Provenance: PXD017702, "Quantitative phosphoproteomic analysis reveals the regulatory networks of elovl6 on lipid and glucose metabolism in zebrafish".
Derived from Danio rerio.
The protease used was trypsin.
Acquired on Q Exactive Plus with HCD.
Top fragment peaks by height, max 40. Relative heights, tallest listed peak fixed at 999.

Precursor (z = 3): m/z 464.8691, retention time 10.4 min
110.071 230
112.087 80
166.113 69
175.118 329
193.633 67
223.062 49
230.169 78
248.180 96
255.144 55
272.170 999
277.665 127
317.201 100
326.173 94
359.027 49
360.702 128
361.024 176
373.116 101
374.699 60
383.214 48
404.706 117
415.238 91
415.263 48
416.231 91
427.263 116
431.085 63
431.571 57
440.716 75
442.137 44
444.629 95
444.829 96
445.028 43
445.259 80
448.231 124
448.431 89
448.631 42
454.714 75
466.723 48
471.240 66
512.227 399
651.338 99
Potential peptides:
1. [TMT6plex]-NTHS[Phospho]PC[Carbamidomethyl]DPR: very strong, 99%
PTMs: a TMT 6/10/11-plex tag on the N-terminus, phosphorylation on S4 and carbamidomethylation on C6
Elemental formula: C50[13C]4H87N17[15N]O21PS
Error: -0.1 ppm
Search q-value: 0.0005
Protein match: Transmembrane and coiled-coil domains 4 (tmco4, E7F6A2)
Protein positions: 619-627
Organism: Danio rerio
Neutral mass: 1391.585 Da
Residues the ladder does not order: N1-T2, H3-D7
Ions assigned: 110.071 (immonium H), 112.087 (immonium R-NH3), 175.118 (y1), 230.169 (whole tag), 255.144 (y2-NH3), 272.170 (y2), 326.173 (b4-H3PO4++), 373.116 (int(PC[Carbamidomethyl]D)), 374.699 (b5-H3PO4++), 445.259 (b2), 454.714 (b6-H3PO4++), 512.227 (b7-H3PO4++), 651.338 (b4-H3PO4)